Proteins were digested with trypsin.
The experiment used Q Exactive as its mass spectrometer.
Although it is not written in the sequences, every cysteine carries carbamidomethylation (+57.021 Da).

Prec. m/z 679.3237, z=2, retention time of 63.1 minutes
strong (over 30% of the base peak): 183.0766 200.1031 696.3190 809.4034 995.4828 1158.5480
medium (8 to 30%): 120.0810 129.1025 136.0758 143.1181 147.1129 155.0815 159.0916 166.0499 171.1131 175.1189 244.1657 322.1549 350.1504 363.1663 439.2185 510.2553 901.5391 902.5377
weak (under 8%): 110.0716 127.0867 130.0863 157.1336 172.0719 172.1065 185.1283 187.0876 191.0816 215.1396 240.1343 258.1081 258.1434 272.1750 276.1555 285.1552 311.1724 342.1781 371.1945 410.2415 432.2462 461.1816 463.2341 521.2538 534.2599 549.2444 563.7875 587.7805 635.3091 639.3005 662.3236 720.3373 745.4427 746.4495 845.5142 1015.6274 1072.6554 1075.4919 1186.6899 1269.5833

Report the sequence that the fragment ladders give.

With m/z 679.3237 and charge 2+, the precursor has a neutral mass of 1356.633 Da.

The y ladder begins at 19.018 (water plus a proton) and is read from the C-terminus:
y1 147.1129: +128.0951 = K
y2 276.1555: +129.0426 = E
y3 439.2185: +163.0630 = Y
y4 510.2553: +71.0368 = A
y5 639.3005: +129.0452 = E
y6 696.3190: +57.0185 = G
y7 809.4034: +113.0844 = L/I
y8 995.4828: +186.0794 = W
y9 1158.5480: +163.0652 = Y
What remains between the final y ion and the whole peptide (MH+)? 199.09 = a gap, perhaps A + Q

From a start of one proton (1.007), the b ions read from the N-terminal end:
b2 200.1031: +199.0958 = a gap, perhaps A + Q
b3 363.1663: +163.0632 = Y
b4 549.2444: +186.0781 = W
b5 662.3236: +113.0792 = L/I

The steps fix [199.0958 Da]YWLGEAYEK, where a mass stands for residues that they leave open. L is written for L/I.

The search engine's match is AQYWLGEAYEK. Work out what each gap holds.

199.0958 Da is AQ, whose residues add up to 199.096.
The peptide's calculated mass is 1356.635 Da.

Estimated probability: 99%
Assignments:
147.1129  y1
276.1555  y2
439.2185  y3
510.2553  y4
639.3005  y5
696.3190  y6
809.4034  y7
995.4828  y8
1158.5480  y9
200.1031  b2
363.1663  b3
549.2444  b4
662.3236  b5
129.1025  y1-H2O
130.0863  y1-NH3
258.1434  y2-H2O
1269.5833  y10-NH3
183.0766  b2-NH3
172.1065  a2
521.2538  a4
143.1181  internal-LG-CO
171.1131  internal-LG
258.1081  internal-GEA
322.1549  internal-YW-CO
350.1504  internal-YW
371.1945  internal-LGEA
463.2341  internal-YWL
136.0758  immonium Y
159.0916  immonium W